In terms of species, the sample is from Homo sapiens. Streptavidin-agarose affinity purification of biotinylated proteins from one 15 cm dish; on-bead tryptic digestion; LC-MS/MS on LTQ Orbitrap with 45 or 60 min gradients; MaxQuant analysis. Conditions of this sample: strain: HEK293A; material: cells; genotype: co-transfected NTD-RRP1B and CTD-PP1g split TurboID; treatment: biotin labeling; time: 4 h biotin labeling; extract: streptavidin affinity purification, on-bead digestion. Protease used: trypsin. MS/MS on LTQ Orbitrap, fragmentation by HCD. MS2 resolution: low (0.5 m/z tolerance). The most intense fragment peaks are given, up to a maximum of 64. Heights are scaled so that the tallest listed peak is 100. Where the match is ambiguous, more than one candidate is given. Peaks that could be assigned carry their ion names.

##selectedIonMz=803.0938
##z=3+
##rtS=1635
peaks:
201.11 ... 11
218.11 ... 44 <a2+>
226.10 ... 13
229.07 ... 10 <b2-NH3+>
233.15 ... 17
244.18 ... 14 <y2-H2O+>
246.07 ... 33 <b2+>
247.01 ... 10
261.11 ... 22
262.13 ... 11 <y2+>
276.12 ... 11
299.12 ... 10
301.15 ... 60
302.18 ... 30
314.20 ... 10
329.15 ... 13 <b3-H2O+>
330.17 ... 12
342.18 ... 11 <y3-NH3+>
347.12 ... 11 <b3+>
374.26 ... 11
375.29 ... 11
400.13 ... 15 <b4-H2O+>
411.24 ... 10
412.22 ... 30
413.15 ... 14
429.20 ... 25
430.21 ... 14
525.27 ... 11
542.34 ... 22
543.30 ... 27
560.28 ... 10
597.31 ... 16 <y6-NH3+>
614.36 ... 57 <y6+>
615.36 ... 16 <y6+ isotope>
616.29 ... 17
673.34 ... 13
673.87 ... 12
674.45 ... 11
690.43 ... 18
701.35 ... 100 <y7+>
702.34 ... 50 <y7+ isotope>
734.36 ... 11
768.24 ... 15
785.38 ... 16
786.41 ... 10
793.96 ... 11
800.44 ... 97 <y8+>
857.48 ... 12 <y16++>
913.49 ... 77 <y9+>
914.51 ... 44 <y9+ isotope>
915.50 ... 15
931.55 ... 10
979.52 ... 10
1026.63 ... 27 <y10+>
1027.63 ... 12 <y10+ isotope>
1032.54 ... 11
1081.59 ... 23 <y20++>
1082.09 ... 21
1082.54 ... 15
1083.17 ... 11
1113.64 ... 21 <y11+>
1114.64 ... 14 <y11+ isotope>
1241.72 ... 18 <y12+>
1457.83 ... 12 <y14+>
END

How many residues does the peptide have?
22 residues long.

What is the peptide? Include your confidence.
NMTAEFKKTDKSILVSPTGPSR
Conf.: 99%

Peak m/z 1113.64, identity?
The peak at m/z 1113.64 is assigned to y11+, which represents the last 11 residues (SILVSPTGPSR), charge 1+.

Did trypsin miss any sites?
3: after K7, K8 and K11.

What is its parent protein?
Ribosomal RNA processing protein 1 homolog B (RRP1B, Q14684), residues 691 to 712.

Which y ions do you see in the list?
y2, y6, y7, y8, y9, y10, y11, y12, y14, y16 and y20.